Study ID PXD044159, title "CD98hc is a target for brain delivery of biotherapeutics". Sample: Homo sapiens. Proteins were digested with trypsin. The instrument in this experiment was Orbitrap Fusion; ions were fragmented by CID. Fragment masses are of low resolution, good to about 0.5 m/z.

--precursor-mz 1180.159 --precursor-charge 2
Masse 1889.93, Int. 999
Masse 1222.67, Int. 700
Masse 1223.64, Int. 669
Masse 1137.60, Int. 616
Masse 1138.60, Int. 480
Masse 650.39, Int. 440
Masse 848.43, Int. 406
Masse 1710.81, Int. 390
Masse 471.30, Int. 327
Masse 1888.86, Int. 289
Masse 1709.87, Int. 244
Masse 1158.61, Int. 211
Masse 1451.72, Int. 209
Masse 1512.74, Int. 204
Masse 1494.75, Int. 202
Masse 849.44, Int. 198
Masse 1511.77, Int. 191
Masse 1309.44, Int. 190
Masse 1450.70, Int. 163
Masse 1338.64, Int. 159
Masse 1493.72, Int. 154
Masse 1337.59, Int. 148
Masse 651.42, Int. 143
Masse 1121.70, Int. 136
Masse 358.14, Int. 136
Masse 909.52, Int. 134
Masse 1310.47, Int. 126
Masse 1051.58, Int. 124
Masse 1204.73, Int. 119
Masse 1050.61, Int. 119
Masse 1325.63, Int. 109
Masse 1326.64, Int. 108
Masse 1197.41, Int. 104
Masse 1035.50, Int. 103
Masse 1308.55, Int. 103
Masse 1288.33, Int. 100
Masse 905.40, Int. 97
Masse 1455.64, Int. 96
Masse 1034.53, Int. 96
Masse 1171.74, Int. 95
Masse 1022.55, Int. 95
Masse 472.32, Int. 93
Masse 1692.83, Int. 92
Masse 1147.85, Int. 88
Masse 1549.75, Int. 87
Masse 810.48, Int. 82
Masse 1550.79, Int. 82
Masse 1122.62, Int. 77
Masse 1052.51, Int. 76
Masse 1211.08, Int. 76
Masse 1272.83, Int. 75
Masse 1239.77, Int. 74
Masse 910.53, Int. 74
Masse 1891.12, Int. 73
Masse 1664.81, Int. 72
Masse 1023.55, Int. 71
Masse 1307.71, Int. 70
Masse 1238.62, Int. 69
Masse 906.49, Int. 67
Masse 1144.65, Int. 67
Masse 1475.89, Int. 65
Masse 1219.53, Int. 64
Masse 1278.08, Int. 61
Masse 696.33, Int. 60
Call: (tmt)-QLPQNVLDTSWPTPPPALR, probability 90%
PTMs: a TMT 6/10/11-plex tag on the N-terminus | Elemental formula: C105[13C]4H172N27[15N]O30 | Calculated mass: 2358.2899 Da | Cleavages seen: 11 of 18 | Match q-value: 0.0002 | Organism: Homo sapiens | Order taken from the database: P3-Q4, P12-T13, P14-R19
Fragment matches:
y6+ 650.39
y8+ 848.43
y9+ 1034.53
y10+ 1121.70
y11+ 1222.67
y12+ 1337.59
y13+ 1450.70
y14+ 1549.75
y17+ 1888.86
b1+ 358.14
b2+ 471.30
b4+ 696.33
b5+ 810.48
b6+ 909.52
b7+ 1022.55
b8+ 1137.60
b9+ 1238.62
b10+ 1325.63
b11+ 1511.77
b13+ 1709.87
b10-H2O+ 1307.71
b11-H2O+ 1493.72
b11-NH3+ 1494.75
b13-NH3+ 1692.83
b2+ isotope 472.32
y6+ isotope 651.42
y8+ isotope 849.44
b6+ isotope 910.53
b7+ isotope 1023.55
y10+ isotope 1122.62
b8+ isotope 1138.60
y11+ isotope 1223.64
b10+ isotope 1326.64
b11+ isotope 1512.74
y14+ isotope 1550.79